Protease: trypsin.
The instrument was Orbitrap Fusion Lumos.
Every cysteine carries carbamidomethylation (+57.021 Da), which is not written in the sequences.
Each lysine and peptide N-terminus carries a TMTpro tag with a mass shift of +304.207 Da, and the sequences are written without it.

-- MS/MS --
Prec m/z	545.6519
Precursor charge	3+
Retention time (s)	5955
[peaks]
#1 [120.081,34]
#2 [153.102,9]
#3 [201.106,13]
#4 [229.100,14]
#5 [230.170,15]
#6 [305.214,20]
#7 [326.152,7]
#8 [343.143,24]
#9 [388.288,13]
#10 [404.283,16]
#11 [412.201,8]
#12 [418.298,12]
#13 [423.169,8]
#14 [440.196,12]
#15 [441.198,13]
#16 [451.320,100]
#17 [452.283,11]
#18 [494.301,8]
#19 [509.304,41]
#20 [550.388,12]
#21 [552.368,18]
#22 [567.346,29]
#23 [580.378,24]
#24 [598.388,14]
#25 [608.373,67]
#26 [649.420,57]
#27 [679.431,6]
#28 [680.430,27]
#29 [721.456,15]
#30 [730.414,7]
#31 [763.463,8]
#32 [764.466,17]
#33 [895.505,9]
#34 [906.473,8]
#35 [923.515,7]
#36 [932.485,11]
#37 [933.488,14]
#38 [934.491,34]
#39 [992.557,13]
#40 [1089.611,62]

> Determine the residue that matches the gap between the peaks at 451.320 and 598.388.
The distance between the peaks is 147.068, which fits the residue mass of phenylalanine (F), 147.068.

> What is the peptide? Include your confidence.
FGVLSDNFK - 0.99

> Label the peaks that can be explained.
y1 at 451.320; y2 at 598.388; b1 at 452.283; b2 at 509.304; b3 at 608.373; b4 at 721.456; b6 at 923.515; a3 at 580.378; F immonium at 120.081; whole tag at 305.214

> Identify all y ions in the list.
y1 and y2.